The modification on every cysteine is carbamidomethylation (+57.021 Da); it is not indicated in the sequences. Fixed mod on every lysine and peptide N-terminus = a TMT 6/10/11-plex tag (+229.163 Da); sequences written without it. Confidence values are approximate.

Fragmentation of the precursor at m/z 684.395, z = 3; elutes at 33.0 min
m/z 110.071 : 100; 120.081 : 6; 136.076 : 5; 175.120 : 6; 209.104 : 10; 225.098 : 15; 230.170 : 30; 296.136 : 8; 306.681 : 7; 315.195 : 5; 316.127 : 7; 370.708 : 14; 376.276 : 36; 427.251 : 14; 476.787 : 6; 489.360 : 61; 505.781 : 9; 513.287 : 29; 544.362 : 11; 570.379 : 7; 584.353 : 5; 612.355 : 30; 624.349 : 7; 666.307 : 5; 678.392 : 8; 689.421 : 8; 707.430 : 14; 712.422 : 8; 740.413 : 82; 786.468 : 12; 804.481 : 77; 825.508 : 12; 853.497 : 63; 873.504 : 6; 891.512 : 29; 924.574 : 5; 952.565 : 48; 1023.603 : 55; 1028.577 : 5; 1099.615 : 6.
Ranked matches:
- GPEVQLVAHSPW(diox)LK | 0.90
Elemental formula: C89[13C]8H153N21[15N]2O25
Assigned peaks:
m/z 110.071 : 100 = imm(H); 120.081 : 6 = ?; 136.076 : 5 = ?; 175.120 : 6 = ?; 209.104 : 10 = int(AH); 225.098 : 15 = int(HS); 230.170 : 30 = intact tag; 296.136 : 8 = int(AHS); 306.681 : 7 = ?; 315.195 : 5 = ?; 316.127 : 7 = int(PW(diox)); 370.708 : 14 = ?; 376.276 : 36 = y1; 427.251 : 14 = ?; 476.787 : 6 = ?; 489.360 : 61 = y2; 505.781 : 9 = y6-H2O(2+); 513.287 : 29 = b3; 544.362 : 11 = ?; 570.379 : 7 = ?; 584.353 : 5 = ?; 612.355 : 30 = b4; 624.349 : 7 = b10(2+); 666.307 : 5 = ?; 678.392 : 8 = prec-H2O(3+); 689.421 : 8 = y3-H2O; 707.430 : 14 = y3; 712.422 : 8 = a5; 740.413 : 82 = b5; 786.468 : 12 = y4-H2O; 804.481 : 77 = y4; 825.508 : 12 = a6; 853.497 : 63 = b6; 873.504 : 6 = y5-H2O; 891.512 : 29 = y5; 924.574 : 5 = a7; 952.565 : 48 = b7; 1023.603 : 55 = b8; 1028.577 : 5 = y6; 1099.615 : 6 = y7.

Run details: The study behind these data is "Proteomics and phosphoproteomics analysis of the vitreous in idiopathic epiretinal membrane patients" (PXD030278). The sample derives from Homo sapiens. Recorded for this sample: material: vitreous humor. For digestion, trypsin was used. MS instrument: Orbitrap Exploris 480 | fragmentation: HCD.